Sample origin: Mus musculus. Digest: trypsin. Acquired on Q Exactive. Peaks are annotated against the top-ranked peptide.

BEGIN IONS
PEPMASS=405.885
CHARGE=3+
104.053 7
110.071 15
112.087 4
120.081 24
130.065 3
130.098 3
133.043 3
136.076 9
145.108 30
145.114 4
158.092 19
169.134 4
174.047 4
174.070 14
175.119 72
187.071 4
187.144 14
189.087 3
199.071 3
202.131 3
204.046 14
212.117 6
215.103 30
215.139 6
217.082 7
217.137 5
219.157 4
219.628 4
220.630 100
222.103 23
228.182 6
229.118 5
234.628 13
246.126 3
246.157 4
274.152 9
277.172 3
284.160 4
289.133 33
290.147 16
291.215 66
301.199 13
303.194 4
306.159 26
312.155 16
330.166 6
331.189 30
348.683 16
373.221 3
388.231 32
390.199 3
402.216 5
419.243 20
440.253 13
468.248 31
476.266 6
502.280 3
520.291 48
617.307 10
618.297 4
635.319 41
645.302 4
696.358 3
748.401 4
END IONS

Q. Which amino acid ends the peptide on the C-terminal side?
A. R = arginine.

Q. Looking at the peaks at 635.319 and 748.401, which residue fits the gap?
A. The gap amounts to 113.082; the matching residue is leucine or isoleucine (L/I) at residue mass 113.084.

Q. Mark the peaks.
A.
m/z 175.119: y_1+
m/z 306.159: y_2+
m/z 419.243: y_3+
m/z 520.291: y_4+
m/z 635.319: y_5+
m/z 748.401: y_6+
m/z 331.189: b_1+
m/z 468.248: b_2+
m/z 234.628: b_2++
m/z 696.358: b_4+
m/z 348.683: b_4++
m/z 158.092: y_1-NH3+
m/z 289.133: y_2-NH3+
m/z 402.216: y_3-NH3+
m/z 502.280: y_4-H2O+
m/z 617.307: y_5-H2O+
m/z 618.297: y_5-NH3+
m/z 390.199: b_5-H2O++
m/z 303.194: a_1+
m/z 440.253: a_2+
m/z 187.144: internal-TI-CO
m/z 189.087: internal-DT-CO
m/z 199.071: internal-DT-H2O
m/z 215.139: internal-TI
m/z 217.082: internal-DT
m/z 229.118: internal-ID
m/z 312.155: internal-IDT-H2O
m/z 330.166: internal-IDT
m/z 104.053: imm M
m/z 110.071: imm H
m/z 112.087: imm R-NH3
m/z 145.108: whole tag

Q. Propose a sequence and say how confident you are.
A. [iTRAQ4plex]-WHIDTIMR (0.99)